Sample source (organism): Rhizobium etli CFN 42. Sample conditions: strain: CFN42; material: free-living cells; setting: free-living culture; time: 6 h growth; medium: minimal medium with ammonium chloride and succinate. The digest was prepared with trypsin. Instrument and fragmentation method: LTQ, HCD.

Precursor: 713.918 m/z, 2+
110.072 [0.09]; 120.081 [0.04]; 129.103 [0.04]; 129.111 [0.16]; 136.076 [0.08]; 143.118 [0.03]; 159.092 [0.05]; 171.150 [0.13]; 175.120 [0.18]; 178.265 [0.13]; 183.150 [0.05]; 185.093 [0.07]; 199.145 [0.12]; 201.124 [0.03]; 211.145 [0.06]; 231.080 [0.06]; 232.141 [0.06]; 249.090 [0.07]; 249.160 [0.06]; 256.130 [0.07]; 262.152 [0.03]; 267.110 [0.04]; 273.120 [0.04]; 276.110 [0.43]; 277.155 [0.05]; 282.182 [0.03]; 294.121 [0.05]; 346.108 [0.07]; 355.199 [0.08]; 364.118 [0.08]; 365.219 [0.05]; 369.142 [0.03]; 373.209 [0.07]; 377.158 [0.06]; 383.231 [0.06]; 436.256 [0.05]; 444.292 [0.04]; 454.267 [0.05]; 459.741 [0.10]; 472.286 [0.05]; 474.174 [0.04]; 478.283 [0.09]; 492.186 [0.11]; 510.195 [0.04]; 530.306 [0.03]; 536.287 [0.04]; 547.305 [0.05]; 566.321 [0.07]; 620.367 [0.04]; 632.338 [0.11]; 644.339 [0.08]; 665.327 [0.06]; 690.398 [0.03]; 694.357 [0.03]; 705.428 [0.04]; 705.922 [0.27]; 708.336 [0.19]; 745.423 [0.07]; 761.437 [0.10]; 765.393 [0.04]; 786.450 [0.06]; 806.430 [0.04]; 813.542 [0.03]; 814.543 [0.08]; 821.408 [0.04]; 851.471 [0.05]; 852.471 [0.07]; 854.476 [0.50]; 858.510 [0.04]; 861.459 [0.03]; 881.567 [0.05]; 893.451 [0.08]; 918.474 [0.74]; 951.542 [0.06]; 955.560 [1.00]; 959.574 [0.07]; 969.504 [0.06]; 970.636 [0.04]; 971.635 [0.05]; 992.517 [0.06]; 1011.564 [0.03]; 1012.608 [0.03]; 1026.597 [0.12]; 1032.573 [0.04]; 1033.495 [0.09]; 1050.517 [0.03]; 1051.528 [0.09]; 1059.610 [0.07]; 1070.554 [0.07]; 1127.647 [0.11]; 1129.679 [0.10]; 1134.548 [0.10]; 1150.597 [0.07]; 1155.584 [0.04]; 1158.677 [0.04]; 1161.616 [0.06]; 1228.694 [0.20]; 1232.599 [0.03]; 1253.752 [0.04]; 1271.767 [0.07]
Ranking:
- VVTTAPLIGEAISR 99%
Mods: none
Share of listed intensity explained: 26%
Backbone bonds with an ion: 9 of 13
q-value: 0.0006
From protein: Ribose-phosphate pyrophosphokinase (prsAch, Q2K5U6)
Species: Rhizobium etli
Measured neutral mass: 1425.821 Da
Residues whose order the peaks leave open: G9-I12
Fragment annotation:
a2	171.15
y1	175.12
b2	199.15
y2	262.15
b3-H2O	282.18
VTTA internal	373.21
b4-H2O	383.23
b5-H2O	454.27
y9++	478.28
y6	632.34
y7	745.42
y8	858.51
y9	955.56
y10	1026.60
y11	1127.65
y12	1228.69